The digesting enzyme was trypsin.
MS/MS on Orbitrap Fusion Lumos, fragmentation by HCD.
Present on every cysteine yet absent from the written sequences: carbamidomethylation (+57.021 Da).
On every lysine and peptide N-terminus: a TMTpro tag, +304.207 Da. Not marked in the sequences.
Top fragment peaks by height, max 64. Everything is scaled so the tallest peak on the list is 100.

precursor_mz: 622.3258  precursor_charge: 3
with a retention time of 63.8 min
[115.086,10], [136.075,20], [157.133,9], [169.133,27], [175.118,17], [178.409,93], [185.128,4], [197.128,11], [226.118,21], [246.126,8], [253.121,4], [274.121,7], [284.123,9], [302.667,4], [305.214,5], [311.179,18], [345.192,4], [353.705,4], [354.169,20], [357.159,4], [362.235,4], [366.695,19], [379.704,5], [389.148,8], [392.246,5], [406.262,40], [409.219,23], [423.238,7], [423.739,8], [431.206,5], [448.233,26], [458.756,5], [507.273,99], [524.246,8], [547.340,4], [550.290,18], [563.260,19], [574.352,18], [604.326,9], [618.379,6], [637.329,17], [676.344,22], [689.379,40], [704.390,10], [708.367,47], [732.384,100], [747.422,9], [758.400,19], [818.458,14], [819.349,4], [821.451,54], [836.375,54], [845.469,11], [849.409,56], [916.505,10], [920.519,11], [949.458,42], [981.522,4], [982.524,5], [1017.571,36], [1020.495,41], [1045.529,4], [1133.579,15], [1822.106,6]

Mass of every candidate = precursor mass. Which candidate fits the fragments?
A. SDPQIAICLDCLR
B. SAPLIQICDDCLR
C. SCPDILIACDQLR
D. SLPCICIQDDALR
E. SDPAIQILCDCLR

A.

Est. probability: 0.99
Assignments: y1 (175.118), tag ion (305.214), int. CLD (389.148), b1 (392.246), y3-NH3 (431.206), y3 (448.233), b2 (507.273), y4 (563.260), b3 (604.326), y5 (676.344), a4 (704.390), b4 (732.384), y6-NH3 (819.349), y6 (836.375), b5 (845.469), b6 (916.505), y7 (949.458), y8 (1020.495), y9 (1133.579)